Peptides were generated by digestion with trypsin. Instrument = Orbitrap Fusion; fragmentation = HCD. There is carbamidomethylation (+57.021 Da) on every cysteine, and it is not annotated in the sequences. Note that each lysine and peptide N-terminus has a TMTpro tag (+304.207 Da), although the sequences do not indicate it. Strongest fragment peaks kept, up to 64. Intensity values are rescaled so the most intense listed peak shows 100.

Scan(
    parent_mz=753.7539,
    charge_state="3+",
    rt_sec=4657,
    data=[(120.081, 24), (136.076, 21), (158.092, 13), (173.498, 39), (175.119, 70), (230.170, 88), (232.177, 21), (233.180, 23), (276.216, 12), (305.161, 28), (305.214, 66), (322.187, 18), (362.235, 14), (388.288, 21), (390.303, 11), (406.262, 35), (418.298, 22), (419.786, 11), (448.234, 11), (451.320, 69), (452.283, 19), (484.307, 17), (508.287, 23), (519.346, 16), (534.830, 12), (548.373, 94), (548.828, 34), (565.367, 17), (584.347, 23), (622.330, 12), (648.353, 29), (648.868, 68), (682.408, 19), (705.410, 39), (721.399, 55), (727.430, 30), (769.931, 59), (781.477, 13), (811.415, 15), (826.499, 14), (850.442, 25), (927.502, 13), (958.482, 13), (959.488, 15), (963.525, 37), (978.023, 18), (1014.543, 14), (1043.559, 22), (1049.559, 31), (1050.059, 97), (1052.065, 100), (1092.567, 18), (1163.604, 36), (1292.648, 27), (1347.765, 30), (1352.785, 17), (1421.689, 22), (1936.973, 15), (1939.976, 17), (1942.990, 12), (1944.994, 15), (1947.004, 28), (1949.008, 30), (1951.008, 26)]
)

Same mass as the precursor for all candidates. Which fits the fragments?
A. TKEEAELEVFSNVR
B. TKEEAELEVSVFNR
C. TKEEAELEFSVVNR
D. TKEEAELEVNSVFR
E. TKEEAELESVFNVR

Which one? D, TKEEAELEVNSVFR. The b and y ion matches total 18 for A, 18 for B, 17 for C, 20 for D and 17 for E.

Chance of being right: 99%
Fragment matches:
mz,ion
175.119,y1
322.187,y2
508.287,y4
622.330,y5
721.399,y6
850.442,y7
963.525,y8
1092.567,y9
1163.604,y10
1292.648,y11
1421.689,y12
927.502,y13++
406.262,b1
419.786,b2++
484.307,b3++
548.828,b4++
584.347,b5++
648.868,b6++
705.410,b7++
769.931,b8++
158.092,y1-NH3
305.161,y2-NH3
120.081,immonium F
305.214,intact tag